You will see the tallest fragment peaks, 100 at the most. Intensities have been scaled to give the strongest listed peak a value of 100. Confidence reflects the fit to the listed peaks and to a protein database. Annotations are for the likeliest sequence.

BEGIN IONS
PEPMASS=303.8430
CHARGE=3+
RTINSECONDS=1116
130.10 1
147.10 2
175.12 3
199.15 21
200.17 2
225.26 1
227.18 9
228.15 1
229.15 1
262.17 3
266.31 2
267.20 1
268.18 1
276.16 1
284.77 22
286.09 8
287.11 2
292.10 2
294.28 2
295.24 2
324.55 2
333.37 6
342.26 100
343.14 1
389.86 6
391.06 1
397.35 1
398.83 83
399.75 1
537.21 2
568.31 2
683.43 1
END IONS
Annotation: y1 (147.10) | y5 (568.31) | y5^2+ (284.77) | y7^2+ (398.83) | b2 (227.18) | y6-H2O^2+ (333.37) | y7-H2O^2+ (389.86) | a2 or y3^2+ (199.15) | y6^2+ or b3 (342.26)
Top hit: IIDGNLHK
ID confidence: firm
Next best: nothing close
Modified residues: none
Calculated mass: 908.5080 Da
Bond coverage: 4 of 7

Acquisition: Protease: trypsin. Instrument and fragmentation method: LTQ Orbitrap Velos, CID. Expect fragment mass errors of up to 0.5 m/z.